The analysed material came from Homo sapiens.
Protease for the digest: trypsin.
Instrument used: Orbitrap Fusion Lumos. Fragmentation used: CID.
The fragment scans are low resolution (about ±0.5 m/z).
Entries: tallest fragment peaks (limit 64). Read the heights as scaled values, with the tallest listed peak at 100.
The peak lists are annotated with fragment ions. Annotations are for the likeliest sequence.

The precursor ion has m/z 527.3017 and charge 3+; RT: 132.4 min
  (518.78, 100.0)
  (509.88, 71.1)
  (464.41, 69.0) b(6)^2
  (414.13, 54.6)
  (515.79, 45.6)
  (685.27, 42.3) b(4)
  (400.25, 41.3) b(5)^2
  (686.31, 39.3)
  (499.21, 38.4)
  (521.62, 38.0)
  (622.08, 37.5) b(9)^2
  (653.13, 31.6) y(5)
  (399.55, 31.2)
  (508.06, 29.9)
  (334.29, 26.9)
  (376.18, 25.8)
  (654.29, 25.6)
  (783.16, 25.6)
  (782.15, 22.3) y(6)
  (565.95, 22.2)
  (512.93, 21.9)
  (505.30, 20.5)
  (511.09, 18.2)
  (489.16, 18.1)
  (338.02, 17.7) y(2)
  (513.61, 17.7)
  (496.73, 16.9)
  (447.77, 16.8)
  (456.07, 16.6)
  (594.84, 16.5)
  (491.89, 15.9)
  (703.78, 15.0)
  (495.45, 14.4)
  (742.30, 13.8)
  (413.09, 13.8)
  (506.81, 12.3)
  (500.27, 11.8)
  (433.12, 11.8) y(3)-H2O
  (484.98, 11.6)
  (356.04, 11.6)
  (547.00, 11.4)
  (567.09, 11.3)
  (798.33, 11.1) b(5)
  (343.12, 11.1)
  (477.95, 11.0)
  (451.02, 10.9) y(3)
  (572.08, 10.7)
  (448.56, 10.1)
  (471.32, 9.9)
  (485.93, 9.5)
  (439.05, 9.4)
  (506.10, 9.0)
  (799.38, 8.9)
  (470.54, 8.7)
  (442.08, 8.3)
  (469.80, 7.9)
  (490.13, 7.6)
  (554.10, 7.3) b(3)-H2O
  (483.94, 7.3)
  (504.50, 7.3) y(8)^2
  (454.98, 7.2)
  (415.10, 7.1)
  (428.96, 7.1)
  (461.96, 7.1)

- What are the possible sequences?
  [TMT6plex]-QLTLLESDLYR
Conf.: 99%

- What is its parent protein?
  Son of sevenless homolog 1 (SOS1, Q07889), residues 787 to 797; it is shared, with other genes numbering 1.

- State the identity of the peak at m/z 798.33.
  mz=798.33; ion=b(5); description=the first 5 residues (QLTLL), charge 1+